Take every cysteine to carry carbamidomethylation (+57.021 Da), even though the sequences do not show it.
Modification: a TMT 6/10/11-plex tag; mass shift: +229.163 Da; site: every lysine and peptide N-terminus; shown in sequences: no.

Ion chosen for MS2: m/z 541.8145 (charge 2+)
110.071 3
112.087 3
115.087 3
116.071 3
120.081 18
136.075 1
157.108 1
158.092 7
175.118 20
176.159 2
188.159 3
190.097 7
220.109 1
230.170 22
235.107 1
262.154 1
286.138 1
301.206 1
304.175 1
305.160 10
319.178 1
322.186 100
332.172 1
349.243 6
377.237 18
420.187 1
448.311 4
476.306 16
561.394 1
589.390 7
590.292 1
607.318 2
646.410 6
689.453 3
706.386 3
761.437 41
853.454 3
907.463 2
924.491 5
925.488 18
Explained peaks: 322.186: y2, 761.437: b5, 230.170: intact tag, 175.118: y1, 120.081: immonium F, 377.237: b1, 476.306: b2, 305.160: y2-NH3, 158.092: y1-NH3, 589.390: b3, 349.243: a1, 646.410: b4, 448.311: a2, 706.386: y6, 112.087: immonium R-NH3, 607.318: y5, 304.175: y2-H2O, 286.138: int. LGD, 157.108: y1-H2O, 561.394: a3, 420.187: y3-NH3, 590.292: y5-NH3
Leading candidate: FVLGDFR (0.99)
PTMs: only the fixed ones | Calculated monoisotopic mass: 1081.6123 Da | Explained intensity: 83% | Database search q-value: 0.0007 | Precursor neutral mass: 1081.614 Da

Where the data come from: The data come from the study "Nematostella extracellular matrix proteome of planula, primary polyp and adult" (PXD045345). The specimen is from Nematostella vectensis. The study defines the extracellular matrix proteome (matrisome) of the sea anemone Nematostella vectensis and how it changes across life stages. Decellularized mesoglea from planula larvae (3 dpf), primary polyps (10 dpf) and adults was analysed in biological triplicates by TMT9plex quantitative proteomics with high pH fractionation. Experimental condition: material: decellularized mesoglea (extracellular matrix). The digest was prepared with trypsin. Measured on Q Exactive.